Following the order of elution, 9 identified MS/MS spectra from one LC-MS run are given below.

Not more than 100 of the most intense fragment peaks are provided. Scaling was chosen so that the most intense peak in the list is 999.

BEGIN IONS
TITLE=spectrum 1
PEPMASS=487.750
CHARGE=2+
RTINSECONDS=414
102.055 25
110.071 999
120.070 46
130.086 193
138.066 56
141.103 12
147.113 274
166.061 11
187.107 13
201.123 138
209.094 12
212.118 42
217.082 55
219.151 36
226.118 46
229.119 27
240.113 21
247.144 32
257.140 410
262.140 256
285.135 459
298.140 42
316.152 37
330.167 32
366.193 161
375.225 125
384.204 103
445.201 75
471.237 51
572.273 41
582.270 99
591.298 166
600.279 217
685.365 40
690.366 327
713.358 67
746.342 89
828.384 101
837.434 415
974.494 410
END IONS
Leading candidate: HFVSELDK
Estimated confidence: very strong, 99%
Close rivals: none
Fragment assignments: immonium H = 110.071, b2 = 285.135, y7 = 837.434, precursor = 974.494, a2 = 257.140, y6 = 690.366, y1 = 147.113, y2 = 262.140, b5 = 600.279, y1-NH3 = 130.086, y5 = 591.298, b3-H2O = 366.193, int(LD-CO) = 201.123, y3 = 375.225, b3 = 384.204, b7 = 828.384, b5-H2O = 582.270, b6 = 713.358, int(SE) = 217.082, b4 = 471.237, int(VSE-H2O) = 298.140, a6 = 685.365, int(VSE) = 316.152, int(FV-CO) = 219.151, int(FV) = 247.144, int(SEL) = 330.167, int(LD) = 229.119, immonium E = 102.055, int(VS) = 187.107

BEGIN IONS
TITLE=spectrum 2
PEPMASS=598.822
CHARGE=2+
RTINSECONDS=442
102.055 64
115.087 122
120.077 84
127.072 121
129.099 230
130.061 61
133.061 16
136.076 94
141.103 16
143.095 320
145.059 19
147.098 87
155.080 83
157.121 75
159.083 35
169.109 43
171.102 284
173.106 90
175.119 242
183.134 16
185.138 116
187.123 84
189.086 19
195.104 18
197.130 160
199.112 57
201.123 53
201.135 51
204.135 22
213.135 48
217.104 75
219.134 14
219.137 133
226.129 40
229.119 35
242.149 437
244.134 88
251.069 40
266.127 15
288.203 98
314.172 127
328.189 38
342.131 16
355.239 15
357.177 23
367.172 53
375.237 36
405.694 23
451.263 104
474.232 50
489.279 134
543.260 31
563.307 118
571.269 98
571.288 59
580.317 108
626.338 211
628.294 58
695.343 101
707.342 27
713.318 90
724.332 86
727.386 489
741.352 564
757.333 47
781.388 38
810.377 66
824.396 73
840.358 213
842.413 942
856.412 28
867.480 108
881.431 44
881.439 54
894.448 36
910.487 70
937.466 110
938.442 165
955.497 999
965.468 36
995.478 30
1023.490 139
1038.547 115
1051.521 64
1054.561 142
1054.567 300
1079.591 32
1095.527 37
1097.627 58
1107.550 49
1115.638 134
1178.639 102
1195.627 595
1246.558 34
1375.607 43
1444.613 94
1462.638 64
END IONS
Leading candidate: AAVLDTHNSLR
Estimated confidence: very strong, 99%
Close rivals: none
Fragment assignments: y8 = 955.497, y7 = 842.413, y6 = 727.386, b3 = 242.149, y9 = 1054.567, y1 = 175.119, y5 = 626.338, y4 = 489.279, a2 = 115.087, y10++ = 563.307, y2 = 288.203, y7-H2O = 824.396, int(VLD) = 328.189, y3 = 375.237, b4 = 355.239

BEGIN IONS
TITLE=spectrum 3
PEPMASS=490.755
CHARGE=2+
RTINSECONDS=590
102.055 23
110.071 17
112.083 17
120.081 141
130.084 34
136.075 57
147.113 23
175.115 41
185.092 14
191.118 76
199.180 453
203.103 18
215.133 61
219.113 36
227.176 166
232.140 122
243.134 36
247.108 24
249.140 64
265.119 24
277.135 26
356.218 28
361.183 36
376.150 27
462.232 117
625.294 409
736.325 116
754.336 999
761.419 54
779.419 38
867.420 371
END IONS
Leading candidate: ILEYTEGR
Estimated confidence: very strong, 99%
Close rivals: none
Fragment assignments: y6 = 754.336, a2 = 199.180, y5 = 625.294, y7 = 867.420, b2 = 227.176, y2 = 232.140, y4 = 462.232, y6-H2O = 736.325, immonium Y = 136.075, int(LE) = 243.134, y3 = 361.183, b3 = 356.218, int(YT) = 265.119, int(YT-H2O) = 247.108, immonium E = 102.055

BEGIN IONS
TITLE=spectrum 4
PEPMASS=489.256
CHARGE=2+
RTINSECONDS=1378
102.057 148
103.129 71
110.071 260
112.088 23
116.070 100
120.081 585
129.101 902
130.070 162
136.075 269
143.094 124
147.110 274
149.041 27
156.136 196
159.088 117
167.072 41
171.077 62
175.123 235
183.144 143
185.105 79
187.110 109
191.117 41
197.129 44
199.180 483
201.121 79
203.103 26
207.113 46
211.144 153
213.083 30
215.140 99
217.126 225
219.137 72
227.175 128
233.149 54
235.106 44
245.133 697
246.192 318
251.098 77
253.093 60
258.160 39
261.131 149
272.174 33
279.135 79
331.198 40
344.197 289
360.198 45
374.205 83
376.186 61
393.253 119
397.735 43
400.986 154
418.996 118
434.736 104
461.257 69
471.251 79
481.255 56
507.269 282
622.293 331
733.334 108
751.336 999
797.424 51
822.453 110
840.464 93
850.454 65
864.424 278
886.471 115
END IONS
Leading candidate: LLEDFNAR
Estimated confidence: very strong, 99%
Close rivals: none
Fragment assignments: y6 = 751.336, immonium F = 120.081, a2 = 199.180, y5 = 622.293, y4 = 507.269, y7 = 864.424, b2 = 227.175, y6-H2O = 733.334, b4 = 471.251, y3 = 360.198, immonium R-NH3 = 112.088

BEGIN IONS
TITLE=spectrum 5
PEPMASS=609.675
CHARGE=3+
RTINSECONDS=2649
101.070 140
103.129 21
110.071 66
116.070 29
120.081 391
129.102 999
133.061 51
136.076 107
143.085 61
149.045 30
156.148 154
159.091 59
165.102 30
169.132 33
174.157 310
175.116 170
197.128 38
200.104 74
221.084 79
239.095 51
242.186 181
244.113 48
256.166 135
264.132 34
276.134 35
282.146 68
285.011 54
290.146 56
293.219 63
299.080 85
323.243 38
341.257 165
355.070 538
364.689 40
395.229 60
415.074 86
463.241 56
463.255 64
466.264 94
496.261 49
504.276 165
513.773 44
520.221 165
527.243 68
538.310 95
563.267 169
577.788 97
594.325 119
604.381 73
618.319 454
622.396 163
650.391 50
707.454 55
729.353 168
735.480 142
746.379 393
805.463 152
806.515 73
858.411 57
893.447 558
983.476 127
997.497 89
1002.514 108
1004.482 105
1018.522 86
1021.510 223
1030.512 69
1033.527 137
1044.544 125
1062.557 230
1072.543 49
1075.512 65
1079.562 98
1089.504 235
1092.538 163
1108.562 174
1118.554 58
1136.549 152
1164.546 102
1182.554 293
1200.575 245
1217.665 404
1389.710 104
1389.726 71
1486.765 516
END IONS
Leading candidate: LKVPPSIAQFQNTLDR
Estimated confidence: very strong, 99%
Close rivals: none
Fragment assignments: y7 = 893.447, y13 = 1486.765, y5 = 618.319, y6 = 746.379, immonium F = 120.081, y8 = 1021.510, b2 = 242.186, y1 = 175.116, y6-NH3 = 729.353, b3 = 341.257, y4 = 504.276, y9 = 1092.538, b6 = 622.396, b7 = 735.480, immonium Q = 101.070, int(PPSIAQ) = 594.325, y8-NH3 = 1004.482, y12 = 1389.710, int(PPSIA) = 466.264, b6-H2O = 604.381, b8 = 806.515, int(PPS) = 282.146, y9-NH3 = 1075.512, int(PPSI) = 395.229, y2 = 290.146, y13+++ = 496.261, y6-H2O++ = 364.689, b3-H2O = 323.243, int(PPS-H2O) = 264.132

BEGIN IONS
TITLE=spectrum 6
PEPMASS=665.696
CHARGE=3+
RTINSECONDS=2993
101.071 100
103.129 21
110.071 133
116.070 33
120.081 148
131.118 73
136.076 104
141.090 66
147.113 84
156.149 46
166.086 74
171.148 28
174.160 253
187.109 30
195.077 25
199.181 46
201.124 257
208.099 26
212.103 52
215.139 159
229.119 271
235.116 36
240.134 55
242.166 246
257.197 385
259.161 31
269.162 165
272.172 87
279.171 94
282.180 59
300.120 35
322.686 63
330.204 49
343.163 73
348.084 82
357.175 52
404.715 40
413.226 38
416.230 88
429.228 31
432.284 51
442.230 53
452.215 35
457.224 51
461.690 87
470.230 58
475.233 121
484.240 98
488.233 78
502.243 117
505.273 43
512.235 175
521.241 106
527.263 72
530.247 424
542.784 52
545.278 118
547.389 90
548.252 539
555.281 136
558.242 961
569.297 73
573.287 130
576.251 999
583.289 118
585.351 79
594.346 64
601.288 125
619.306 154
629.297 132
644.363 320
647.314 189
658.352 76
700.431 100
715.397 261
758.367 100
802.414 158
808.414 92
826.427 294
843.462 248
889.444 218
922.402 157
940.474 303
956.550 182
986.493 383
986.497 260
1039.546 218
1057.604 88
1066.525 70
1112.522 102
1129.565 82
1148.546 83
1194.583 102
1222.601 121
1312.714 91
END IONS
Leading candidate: APALLDSGTNVLQAPDSVVK
Estimated confidence: strong, 90%
Close rivals: none
Fragment assignments: y6 = 644.363, b10 = 940.474, b9 = 826.427, y7 = 715.397, y8 = 843.462, b11 = 1039.546, y9 = 956.550, immonium Q = 101.071, b9-H2O = 808.414, y1 = 147.113, y6++ = 322.686, b3 = 240.134, y4 = 432.284, y8-H2O++ = 413.226

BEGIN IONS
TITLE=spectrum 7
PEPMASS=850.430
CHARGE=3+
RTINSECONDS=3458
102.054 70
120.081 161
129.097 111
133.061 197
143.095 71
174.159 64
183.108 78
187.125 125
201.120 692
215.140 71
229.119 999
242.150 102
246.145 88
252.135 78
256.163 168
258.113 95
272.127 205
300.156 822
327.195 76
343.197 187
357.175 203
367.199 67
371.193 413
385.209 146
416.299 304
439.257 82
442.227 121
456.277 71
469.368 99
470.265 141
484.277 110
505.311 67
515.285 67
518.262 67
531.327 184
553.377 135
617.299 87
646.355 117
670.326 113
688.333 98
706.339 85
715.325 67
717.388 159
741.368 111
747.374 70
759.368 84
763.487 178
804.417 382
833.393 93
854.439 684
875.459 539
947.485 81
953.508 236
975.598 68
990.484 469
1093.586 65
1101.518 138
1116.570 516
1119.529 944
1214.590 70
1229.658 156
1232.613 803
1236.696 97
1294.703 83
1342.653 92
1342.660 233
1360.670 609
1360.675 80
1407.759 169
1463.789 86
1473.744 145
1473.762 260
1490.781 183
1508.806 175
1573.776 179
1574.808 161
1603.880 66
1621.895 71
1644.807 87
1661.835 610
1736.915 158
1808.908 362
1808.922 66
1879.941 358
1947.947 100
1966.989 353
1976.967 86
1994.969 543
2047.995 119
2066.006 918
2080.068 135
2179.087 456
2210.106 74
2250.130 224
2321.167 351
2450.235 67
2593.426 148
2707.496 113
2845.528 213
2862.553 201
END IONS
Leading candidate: VEAALADAFSTLQIEDASADDLRK
Estimated confidence: very strong, 99%
Close rivals: none
Fragment assignments: b2 = 229.119, y10 = 1119.529, y19 = 2066.006, b3 = 300.156, y11 = 1232.613, y15 = 1661.835, y12 = 1360.670, y18 = 1994.969, y8 = 875.459, y21-H2O++ = 1116.570, y9 = 990.484, y20 = 2179.087, b4 = 371.193, y7 = 804.417, y16 = 1808.908, y17 = 1879.941, y22 = 2321.167, y3 = 416.299, y13 = 1473.762, y12-H2O = 1342.660, y21 = 2250.130, int(EAA) = 272.127, a4 = 343.197, y4 = 531.327, immonium F = 120.081, y14 = 1574.808, y6 = 717.388, int(EAAL) = 385.209, y10-H2O = 1101.518, y19-H2O = 2047.995, y5 = 646.355, b5 = 484.277, int(LQ) = 242.150, y15-NH3 = 1644.807, y18-H2O = 1976.967, int(TL) = 215.140, immonium E = 102.054

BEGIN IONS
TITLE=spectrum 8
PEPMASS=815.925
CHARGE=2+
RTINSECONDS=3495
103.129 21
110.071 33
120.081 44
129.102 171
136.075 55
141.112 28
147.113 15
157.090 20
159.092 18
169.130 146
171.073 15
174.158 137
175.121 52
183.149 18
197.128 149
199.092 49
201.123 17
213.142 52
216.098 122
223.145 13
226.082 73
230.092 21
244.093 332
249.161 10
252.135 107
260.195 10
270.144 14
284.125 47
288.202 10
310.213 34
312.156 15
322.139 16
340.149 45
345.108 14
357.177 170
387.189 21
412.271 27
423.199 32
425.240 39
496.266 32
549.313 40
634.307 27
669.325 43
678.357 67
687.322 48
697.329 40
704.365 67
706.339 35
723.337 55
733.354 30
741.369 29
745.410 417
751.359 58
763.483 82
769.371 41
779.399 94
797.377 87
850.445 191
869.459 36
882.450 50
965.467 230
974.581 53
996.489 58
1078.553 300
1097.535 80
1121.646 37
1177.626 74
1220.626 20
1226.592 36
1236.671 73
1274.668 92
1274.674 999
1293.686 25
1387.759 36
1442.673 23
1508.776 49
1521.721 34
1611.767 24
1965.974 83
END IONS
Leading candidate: NELPVLDATEFNLR
Estimated confidence: very strong, 99%
Close rivals: none
Fragment assignments: y11 = 1274.674, b2 = 244.093, y9 = 1078.553, y8 = 965.467, y7 = 850.445, b3 = 357.177, int(PV) = 197.128, a2 = 216.098, y6 = 779.399, y10 = 1177.626, b2-H2O = 226.082, y5 = 678.357, y1 = 175.121, b3-NH3 = 340.149, immonium F = 120.081, y4 = 549.313, int(PVLD) = 425.240, y12 = 1387.759, int(LPV) = 310.213, y2 = 288.202

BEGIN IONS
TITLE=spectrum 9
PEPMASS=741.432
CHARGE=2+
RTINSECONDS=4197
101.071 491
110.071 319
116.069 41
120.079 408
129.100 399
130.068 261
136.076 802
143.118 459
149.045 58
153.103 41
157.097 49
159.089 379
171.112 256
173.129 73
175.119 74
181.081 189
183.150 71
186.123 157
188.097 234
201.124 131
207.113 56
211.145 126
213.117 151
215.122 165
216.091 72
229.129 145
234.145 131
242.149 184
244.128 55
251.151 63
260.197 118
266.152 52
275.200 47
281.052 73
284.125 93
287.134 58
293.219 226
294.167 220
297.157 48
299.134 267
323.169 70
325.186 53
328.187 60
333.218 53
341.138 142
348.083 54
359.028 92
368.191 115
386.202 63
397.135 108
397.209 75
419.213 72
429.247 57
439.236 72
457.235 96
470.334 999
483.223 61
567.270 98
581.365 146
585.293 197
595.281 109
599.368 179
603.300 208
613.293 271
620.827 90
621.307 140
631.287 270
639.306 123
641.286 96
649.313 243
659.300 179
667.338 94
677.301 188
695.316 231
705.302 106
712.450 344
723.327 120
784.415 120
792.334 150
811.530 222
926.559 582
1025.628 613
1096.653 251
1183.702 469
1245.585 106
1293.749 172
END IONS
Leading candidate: GLQSAVDVLEPLLK
Estimated confidence: very strong, 99%
Close rivals: none
Fragment assignments: y4 = 470.334, y9 = 1025.628, y8 = 926.559, immonium Q = 101.071, y11 = 1183.702, a2 = 143.118, y6 = 712.450, b2 = 171.112, y10 = 1096.653, y7 = 811.530, y5 = 599.368, y12-H2O = 1293.749, y5-H2O = 581.365, y2 = 260.197, b4-H2O = 368.191, b5 = 457.235, b5-H2O = 439.236, b4 = 386.202, int(DVL) = 328.187, int(QSA) = 287.134, a5 = 429.247, b2-H2O = 153.103

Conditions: Digestion enzyme: trypsin.